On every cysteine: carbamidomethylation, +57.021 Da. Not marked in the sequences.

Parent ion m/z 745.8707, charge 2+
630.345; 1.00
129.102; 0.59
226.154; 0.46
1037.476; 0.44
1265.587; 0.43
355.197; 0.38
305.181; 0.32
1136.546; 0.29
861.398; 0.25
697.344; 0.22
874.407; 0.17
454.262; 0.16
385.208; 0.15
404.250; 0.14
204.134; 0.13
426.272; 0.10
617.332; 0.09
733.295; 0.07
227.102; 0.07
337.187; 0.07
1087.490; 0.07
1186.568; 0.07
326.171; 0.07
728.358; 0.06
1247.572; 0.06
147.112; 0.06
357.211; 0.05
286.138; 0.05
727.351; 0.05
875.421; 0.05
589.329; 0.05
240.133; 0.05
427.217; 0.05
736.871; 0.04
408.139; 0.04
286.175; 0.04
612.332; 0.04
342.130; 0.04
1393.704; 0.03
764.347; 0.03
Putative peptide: PKEVYEDPEVTGK
Certainty: 99%
Elemental formula: C66H103N15O24; Calculated mass: 1489.7300 Da; Error: -2.1 ppm; Explained intensity: 92%; Backbone bonds with an ion: 10 of 12; Measured neutral mass: 1489.727 Da
Assignments: y1-H2O = 129.102, y1 = 147.112, y2 = 204.134, b2 = 226.154, internal PE = 227.102, y3 = 305.181, internal PEV = 326.171, b3-H2O = 337.187, internal EDP = 342.130, b3 = 355.197, internal KEV = 357.211, y4 = 404.250, internal YED = 408.139, a4 = 426.272, internal PEVT = 427.217, b4 = 454.262, a5 = 589.329, y6-H2O = 612.332, b5 = 617.332, y6 = 630.345, y12++ = 697.344, b6-H2O = 728.358, precursor-H2O++ = 736.871, b7 = 861.398, y8 = 874.407, y9 = 1037.476, b9 = 1087.490, y10 = 1136.546, b10 = 1186.568, y11-H2O = 1247.572, y11 = 1265.587

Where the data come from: Fragmentation was carried out by HCD. Source: synthetic peptides.